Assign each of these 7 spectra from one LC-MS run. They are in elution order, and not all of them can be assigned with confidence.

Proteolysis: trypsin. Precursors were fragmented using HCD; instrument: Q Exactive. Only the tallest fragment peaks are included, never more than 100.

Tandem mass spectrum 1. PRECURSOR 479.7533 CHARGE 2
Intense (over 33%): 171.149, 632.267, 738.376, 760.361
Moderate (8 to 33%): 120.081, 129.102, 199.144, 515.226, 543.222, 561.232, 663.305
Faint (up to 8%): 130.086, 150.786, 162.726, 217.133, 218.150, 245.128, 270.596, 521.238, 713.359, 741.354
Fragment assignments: 218.150 -> y2, 663.305 -> y5, 760.361 -> y6, 199.144 -> b2, 741.354 -> b6, 129.102 -> y1-H2O, 130.086 -> y1-NH3, 171.149 -> a2, 713.359 -> a6, 217.133 -> int PF-CO, 245.128 -> int PF, 543.222 -> int PFFE[Cation:Na], 120.081 -> immonium F
Interpretation: VVPFFEAK with a sodium ion in place of a proton (+21.982 Da); the site is not settled
Confidence in the match: 40%

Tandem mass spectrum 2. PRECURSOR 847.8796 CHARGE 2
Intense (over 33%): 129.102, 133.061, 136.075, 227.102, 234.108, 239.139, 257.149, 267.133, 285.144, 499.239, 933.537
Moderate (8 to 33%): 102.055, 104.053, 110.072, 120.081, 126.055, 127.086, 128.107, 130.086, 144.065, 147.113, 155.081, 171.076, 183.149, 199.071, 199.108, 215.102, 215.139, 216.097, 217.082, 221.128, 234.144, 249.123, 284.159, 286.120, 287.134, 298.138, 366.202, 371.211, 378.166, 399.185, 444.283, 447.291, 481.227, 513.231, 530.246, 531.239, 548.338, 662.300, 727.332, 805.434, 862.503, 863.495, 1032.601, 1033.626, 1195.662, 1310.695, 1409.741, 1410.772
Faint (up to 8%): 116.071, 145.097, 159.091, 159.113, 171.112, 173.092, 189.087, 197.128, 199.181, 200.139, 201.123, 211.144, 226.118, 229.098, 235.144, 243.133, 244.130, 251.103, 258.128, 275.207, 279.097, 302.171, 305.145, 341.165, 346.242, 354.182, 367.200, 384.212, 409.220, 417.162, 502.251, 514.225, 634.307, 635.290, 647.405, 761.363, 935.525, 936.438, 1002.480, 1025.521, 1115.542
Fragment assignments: 133.061 -> y1, 234.108 -> y2, 305.145 -> y3, 531.239 -> y5, 155.081 -> b2, 286.120 -> b3, 530.246 -> b5, 936.438 -> b9, 216.097 -> y2-H2O, 217.082 -> y2-NH3, 287.134 -> y3-H2O, 417.162 -> y4-NH3, 513.231 -> y5-H2O, 127.086 -> a2, 258.128 -> a3, 502.251 -> a5, 298.138 -> int PEA, 399.185 -> int PEAT, 102.055 -> immonium E, 104.053 -> immonium M, 136.075 -> immonium Y
Interpretation: GPMIMSGYVNNPEATN
Confidence in the match: 99%
Mass error: +0.4 ppm
Backbone bonds with an ion: 8 of 15
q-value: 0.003

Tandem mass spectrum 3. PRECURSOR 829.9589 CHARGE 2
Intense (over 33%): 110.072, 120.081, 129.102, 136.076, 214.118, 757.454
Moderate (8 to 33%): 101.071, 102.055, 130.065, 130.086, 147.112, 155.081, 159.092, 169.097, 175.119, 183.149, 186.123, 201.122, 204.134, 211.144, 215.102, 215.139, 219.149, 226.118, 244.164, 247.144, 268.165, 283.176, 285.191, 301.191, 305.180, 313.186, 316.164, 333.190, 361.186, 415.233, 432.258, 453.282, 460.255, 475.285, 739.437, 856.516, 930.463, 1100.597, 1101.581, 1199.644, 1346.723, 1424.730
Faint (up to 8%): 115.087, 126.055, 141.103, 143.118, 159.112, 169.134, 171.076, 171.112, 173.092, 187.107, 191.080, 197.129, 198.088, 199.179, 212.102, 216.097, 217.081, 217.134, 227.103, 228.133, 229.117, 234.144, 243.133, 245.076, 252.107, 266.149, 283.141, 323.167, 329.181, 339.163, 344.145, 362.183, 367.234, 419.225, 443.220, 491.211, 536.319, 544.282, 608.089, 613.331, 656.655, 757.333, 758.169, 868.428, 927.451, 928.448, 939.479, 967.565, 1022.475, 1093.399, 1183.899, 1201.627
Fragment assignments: 147.112 -> y1, 204.134 -> y2, 305.180 -> y3, 475.285 -> y5, 757.454 -> y7, 856.516 -> y8, 1100.597 -> y10, 1346.723 -> y12, 214.118 -> b3, 313.186 -> b4, 460.255 -> b5, 129.102 -> y1-H2O, 130.086 -> y1-NH3, 187.107 -> y2-NH3, 739.437 -> y7-H2O, 967.565 -> y9-H2O, 186.123 -> a3, 285.191 -> a4, 432.258 -> a5, 329.181 -> int GLTG, 344.145 -> int VDE, 453.282 -> int PK[Carbamidomethyl]GL, 491.211 -> int FVDE, 102.055 -> immonium E, 120.081 -> immonium F
Interpretation: GGVVFVDEVPK[Carbamidomethyl]GLTGK
Confidence in the match: 75%

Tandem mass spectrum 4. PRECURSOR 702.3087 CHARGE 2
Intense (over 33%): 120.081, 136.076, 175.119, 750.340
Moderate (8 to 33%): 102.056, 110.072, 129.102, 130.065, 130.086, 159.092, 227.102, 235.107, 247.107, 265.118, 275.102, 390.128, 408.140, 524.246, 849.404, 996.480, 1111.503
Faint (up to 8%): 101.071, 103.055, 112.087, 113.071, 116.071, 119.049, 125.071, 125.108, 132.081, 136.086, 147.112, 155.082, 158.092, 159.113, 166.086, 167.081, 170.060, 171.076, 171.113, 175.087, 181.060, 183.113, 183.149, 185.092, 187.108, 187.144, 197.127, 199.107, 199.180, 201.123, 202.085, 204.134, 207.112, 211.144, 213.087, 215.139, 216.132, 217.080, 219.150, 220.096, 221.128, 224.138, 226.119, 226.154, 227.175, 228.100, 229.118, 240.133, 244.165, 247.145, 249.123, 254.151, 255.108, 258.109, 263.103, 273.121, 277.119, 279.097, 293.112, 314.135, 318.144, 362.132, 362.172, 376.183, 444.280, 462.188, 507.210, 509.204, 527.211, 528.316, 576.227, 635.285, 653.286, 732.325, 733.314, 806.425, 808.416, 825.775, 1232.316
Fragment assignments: 175.119 -> y1, 524.246 -> y4, 653.286 -> y5, 750.340 -> y6, 849.404 -> y7, 996.480 -> y8, 1111.503 -> y9, 293.112 -> b2, 408.140 -> b3, 158.092 -> y1-NH3, 273.121 -> y2-NH3, 318.144 -> y5-H2O 2+, 732.325 -> y6-H2O, 275.102 -> b2-H2O, 390.128 -> b3-H2O, 733.314 -> b6-H2O, 102.056 -> a1, 265.118 -> a2, 197.127 -> int VP, 199.107 -> int PE-CO, 207.112 -> int SF-CO, 217.080 -> int ES, 219.150 -> int FV-CO, 227.102 -> int PE, 235.107 -> int SF, 247.145 -> int FV, 263.103 -> int DF, 279.097 -> int YD, 314.135 -> int PES, 362.172 -> int DFV, 576.227 -> int PESFD, 112.087 -> immonium R-NH3, 120.081 -> immonium F, 136.076 -> immonium Y
Interpretation: EYDFVPESFDR
Confidence in the match: 99%
Mass error: -0.9 ppm
Backbone bonds with an ion: 7 of 10
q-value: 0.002

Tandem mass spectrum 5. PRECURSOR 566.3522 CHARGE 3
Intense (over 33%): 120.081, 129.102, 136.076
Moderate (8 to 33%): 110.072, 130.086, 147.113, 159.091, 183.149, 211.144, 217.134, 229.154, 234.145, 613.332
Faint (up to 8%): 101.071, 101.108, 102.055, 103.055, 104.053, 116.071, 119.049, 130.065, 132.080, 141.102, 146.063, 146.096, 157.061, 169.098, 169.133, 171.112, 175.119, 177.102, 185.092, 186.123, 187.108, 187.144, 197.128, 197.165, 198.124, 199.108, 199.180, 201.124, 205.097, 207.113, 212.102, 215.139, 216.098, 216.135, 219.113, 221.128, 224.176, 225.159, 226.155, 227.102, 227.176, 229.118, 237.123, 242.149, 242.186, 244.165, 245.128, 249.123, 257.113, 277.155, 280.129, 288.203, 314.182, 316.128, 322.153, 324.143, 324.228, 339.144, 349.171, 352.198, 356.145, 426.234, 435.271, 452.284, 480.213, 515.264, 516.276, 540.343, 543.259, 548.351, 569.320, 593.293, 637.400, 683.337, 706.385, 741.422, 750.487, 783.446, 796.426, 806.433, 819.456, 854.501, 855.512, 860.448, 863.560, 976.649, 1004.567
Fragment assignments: 147.113 -> y1, 234.145 -> y2, 349.171 -> y3, 480.213 -> y4, 593.293 -> y5, 706.385 -> y6, 819.456 -> y7, 1004.567 -> y8, 242.186 -> b2, 129.102 -> y1-H2O, 130.086 -> y1-NH3, 216.135 -> y2-H2O, 224.176 -> b2-H2O, 225.159 -> b2-NH3, 101.108 -> a1, 101.071 -> immonium Q, 104.053 -> immonium M
Interpretation: KLPIIQK[Carbamidomethyl]IIIMDSK
Confidence in the match: 50%

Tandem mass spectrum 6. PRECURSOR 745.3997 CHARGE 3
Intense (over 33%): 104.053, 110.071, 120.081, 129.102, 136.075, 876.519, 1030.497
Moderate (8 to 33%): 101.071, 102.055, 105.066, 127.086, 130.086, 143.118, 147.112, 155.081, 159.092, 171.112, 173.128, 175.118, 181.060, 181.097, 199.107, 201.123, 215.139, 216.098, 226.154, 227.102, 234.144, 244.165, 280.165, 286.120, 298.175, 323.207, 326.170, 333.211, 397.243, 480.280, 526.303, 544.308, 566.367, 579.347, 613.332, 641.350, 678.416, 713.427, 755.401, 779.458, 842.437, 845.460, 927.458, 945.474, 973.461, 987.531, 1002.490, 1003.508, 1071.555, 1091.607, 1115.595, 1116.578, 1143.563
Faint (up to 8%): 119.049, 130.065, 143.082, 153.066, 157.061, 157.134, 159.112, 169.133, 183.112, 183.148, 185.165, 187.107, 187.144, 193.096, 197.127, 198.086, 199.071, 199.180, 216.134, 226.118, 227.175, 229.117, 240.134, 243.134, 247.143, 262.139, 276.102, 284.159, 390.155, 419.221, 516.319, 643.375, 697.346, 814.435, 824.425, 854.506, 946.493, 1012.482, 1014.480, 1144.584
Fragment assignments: 147.112 -> y1, 234.144 -> y2, 199.107 -> y3 2+, 1071.555 -> y10, 946.493 -> y19 2+, 1003.508 -> y21 2+, 227.175 -> b2, 129.102 -> y1-H2O, 130.086 -> y1-NH3, 216.134 -> y2-H2O, 323.207 -> b4-H2O, 199.180 -> a2, 120.081 -> immonium F, 136.075 -> immonium Y
Interpretation: LLGGPGPRAGDVASAAAARFYSK at M+2
Confidence in the match: 90%
Backbone bonds with an ion: 6 of 22
Taxon: Homo sapiens

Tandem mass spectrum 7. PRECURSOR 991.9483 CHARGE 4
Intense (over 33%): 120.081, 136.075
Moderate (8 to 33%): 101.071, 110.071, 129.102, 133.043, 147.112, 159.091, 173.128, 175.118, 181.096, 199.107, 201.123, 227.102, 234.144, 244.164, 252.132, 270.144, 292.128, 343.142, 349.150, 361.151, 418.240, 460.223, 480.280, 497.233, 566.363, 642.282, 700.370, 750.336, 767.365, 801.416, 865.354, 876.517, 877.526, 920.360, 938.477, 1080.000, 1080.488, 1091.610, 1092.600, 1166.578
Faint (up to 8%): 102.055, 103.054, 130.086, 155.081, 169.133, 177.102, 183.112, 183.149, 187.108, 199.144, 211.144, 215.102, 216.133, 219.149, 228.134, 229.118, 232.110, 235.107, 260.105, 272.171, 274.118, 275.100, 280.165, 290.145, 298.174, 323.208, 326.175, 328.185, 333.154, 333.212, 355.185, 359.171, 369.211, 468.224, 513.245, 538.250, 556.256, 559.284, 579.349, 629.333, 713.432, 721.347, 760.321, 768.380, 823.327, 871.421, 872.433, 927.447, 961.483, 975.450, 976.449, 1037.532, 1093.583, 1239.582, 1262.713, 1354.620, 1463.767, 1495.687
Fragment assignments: 147.112 -> y1, 418.240 -> y3, 767.365 -> y6, 497.233 -> y8 2+, 1354.620 -> y11, 292.128 -> b2, 349.150 -> b3, 129.102 -> y1-H2O, 130.086 -> y1-NH3, 750.336 -> y6-NH3, 975.450 -> y8-H2O, 538.250 -> y9-NH3 2+, 274.118 -> b2-H2O, 275.100 -> b2-NH3, 252.132 -> int PPG, 333.154 -> int QGF, 513.245 -> int PPGFN, 642.282 -> int PPGFNE, 101.071 -> immonium Q, 102.055 -> immonium E, 110.071 -> immonium H, 120.081 -> immonium F, 136.075 -> immonium Y, 976.449 -> y8-H2O M+1
Interpretation: YQGFQSM[Oxidation]YTFVTSHLPPGFNEYDFVPESFDRDK
Confidence in the match: 60%
Also possible: YQGFQSMYTFVTSHLPP[Oxidation]GFNEYDFVPESFDRDK (prob. 15%); YQGFQSMYTFVTSH[Oxidation]LPPGFNEYDFVPESFDRDK (prob. 10%)
The doubt is over which residue is modified.